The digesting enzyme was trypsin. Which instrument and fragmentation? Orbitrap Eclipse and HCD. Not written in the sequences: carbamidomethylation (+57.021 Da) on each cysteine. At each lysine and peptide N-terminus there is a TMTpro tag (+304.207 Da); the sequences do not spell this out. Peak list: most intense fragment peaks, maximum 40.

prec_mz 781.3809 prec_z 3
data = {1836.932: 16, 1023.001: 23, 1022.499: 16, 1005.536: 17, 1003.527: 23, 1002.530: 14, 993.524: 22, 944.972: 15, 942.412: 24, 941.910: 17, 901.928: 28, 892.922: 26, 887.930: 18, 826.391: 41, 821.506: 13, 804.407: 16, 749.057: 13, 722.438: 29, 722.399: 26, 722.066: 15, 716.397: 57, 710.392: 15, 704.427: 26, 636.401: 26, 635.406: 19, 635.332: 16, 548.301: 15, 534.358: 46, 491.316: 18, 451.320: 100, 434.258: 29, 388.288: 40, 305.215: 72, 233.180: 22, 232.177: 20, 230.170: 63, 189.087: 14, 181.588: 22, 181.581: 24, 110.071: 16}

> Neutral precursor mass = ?
By the relation M = (m/z − 1.00728) × 3, M is 2341.121 Da.

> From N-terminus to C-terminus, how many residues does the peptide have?
Its length is 11 residues.

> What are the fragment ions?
[(451.320, "y1 +K"), (636.401, "y3 +GQ"), (434.258, "b1 +E"), (548.301, "b2 +N"), (826.391, "b4 +YD"), (305.215, "tag ion")]

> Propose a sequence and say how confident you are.
ENYDKS[+79.9663]NS[+79.9663]GQK
Confidence: 95%

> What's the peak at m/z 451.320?
At m/z 451.320: y1, corresponding to the last residue (K), charge 1+.

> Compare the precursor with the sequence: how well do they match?
The mass error is +1.5 ppm, as the calculated m/z is 781.3797.

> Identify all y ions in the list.
y1 and y3.